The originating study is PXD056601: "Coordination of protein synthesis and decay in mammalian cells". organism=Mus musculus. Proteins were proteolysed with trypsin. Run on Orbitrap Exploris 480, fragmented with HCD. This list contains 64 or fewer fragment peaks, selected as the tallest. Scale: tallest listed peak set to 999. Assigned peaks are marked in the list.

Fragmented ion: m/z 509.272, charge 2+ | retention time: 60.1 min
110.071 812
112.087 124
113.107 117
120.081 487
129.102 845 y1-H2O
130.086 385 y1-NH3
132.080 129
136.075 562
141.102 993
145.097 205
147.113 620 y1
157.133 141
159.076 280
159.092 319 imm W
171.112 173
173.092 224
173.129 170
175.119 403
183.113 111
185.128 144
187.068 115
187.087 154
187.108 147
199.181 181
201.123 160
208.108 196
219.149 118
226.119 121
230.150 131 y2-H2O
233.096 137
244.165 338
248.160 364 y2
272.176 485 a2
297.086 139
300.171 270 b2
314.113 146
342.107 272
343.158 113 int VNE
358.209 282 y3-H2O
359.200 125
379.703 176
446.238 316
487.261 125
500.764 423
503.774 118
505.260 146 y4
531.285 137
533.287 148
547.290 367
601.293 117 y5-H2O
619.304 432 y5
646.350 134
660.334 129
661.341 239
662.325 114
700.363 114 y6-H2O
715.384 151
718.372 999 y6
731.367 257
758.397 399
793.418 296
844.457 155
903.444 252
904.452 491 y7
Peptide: IWVNEQTK
Confidence in the match: 0.99
Alternatives: n/a
Modifications: none
Share of listed intensity explained: 35%
Backbone bonds with an ion: 6 of 7
Source protein: Dipeptidyl peptidase 9 (Dpp9, Q8BVG4)
Residues: 503-510
Organism: Mus musculus
Neutral mass: 1016.529 Da
Residues whose order the peaks leave open: E5-Q6